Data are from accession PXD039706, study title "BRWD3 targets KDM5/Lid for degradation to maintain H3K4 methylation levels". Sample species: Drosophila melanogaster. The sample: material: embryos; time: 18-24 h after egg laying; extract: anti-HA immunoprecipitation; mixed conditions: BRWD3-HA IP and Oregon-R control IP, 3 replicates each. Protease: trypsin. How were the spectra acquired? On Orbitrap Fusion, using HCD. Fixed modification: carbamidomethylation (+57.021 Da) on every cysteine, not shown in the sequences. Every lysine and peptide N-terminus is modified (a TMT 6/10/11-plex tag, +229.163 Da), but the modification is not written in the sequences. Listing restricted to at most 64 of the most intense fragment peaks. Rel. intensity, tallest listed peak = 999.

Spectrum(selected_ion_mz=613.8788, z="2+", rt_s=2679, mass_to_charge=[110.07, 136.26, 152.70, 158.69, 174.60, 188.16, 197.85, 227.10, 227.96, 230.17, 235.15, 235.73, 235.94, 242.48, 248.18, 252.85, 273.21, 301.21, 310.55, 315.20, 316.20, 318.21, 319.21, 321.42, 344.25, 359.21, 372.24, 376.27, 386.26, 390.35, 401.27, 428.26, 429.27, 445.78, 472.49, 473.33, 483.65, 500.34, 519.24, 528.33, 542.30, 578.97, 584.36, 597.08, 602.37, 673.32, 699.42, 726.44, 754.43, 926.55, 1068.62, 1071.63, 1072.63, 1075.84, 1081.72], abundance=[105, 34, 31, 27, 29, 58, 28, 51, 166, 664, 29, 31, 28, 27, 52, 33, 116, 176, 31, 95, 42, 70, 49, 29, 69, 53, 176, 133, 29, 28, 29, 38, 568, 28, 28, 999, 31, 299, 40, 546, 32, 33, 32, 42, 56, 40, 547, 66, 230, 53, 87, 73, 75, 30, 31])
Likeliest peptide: AAGVPEPK (confidence 0.99)
Intensity explained: 74%
Cleavages seen: 7 of 7
Stretches of unproven order: none
Annotated peaks: 376.27 is y1; 473.33 is y2; 602.37 is y3; 699.42 is y4; 428.26 is y6^2; 926.55 is y7; 301.21 is b1; 372.24 is b2; 429.27 is b3; 528.33 is b4; 754.43 is b6; 584.36 is y3-H2O; 273.21 is a1; 344.25 is a2; 401.27 is a3; 500.34 is a4; 726.44 is a6; 227.10 is PE internal; 230.17 is tag ion